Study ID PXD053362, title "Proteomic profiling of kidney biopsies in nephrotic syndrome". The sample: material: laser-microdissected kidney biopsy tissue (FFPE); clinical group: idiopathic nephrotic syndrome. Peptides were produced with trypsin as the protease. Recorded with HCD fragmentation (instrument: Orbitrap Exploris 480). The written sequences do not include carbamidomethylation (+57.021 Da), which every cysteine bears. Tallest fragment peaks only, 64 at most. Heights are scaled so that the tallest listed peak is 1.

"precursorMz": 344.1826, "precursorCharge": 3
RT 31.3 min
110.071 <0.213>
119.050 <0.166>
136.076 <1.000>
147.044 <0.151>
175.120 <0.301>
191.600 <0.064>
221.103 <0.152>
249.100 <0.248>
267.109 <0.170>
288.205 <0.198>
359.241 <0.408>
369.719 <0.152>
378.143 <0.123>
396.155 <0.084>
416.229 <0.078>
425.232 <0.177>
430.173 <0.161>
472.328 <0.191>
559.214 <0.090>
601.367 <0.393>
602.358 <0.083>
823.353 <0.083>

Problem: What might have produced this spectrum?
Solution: YEHELALR
Confidence: 99%
Runners-up: none

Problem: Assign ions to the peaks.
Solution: [(136.076, "immonium Y"), (359.241, "y3"), (601.367, "y5"), (175.120, "y1"), (249.100, "internal EH-H2O"), (110.071, "immonium H"), (288.205, "y2"), (472.328, "y4"), (425.232, "y7-H2O++"), (267.109, "internal EH"), (430.173, "b3"), (369.719, "y6++"), (378.143, "internal EHE-H2O"), (559.214, "b4"), (396.155, "internal EHE")]

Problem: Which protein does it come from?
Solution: Keratin, type I cytoskeletal 16 (KRT16, P08779), residues 206 to 213.

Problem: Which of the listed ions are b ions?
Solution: b3 and b4.